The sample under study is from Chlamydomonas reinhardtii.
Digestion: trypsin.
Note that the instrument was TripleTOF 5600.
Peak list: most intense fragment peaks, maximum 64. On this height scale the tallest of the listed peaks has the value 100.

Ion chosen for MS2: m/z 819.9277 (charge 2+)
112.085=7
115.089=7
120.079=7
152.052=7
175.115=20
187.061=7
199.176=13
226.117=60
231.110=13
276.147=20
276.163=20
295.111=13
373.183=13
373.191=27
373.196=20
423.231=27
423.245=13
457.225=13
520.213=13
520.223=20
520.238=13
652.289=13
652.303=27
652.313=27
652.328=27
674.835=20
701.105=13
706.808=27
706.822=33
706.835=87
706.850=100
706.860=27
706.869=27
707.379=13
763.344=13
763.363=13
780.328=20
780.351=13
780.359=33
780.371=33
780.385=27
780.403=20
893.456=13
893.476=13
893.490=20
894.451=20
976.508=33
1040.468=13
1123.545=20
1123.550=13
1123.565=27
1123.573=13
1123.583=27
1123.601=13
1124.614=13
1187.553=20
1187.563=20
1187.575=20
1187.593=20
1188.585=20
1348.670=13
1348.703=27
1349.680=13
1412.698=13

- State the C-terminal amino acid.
  Arginine [R].

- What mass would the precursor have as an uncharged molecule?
  1637.841 Da, found by subtracting 1.00728 from the m/z and multiplying the difference by 2.

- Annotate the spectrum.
  * 175.115 = y1 +R
* 276.163 = y2 +T
* 423.231 = y3 +F
* 652.303 = y6 +GGD
* 780.359 = y7 +Q
* 893.456 = y8 +I
* 1040.468 = y9 +M(ox)
* 1187.553 = y10 +F
* 706.835 = y12²⁺ +PQ
* 763.363 = y13²⁺ +I
* 520.238 = y4-H2O
* 763.344 = y7-NH3
* 1123.545 = y10-CH4SO
* 674.835 = y12-CH4SO²⁺
* 199.176 = a2
* 120.079 = F immonium

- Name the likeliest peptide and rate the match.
  1. IIPQFM(ox)IQGGDFTR | 99%

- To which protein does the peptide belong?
  Peptidyl-prolyl cis-trans isomerase (CHLRE_06g284900v5, A8J282), residues 112 to 125.

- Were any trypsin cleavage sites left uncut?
  Zero missed sites.

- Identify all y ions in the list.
  y1, y2, y3, y6, y7, y8, y9, y10, y12 and y13.

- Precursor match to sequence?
  The calculated m/z comes out at 819.9191, for an error of +10.5 ppm.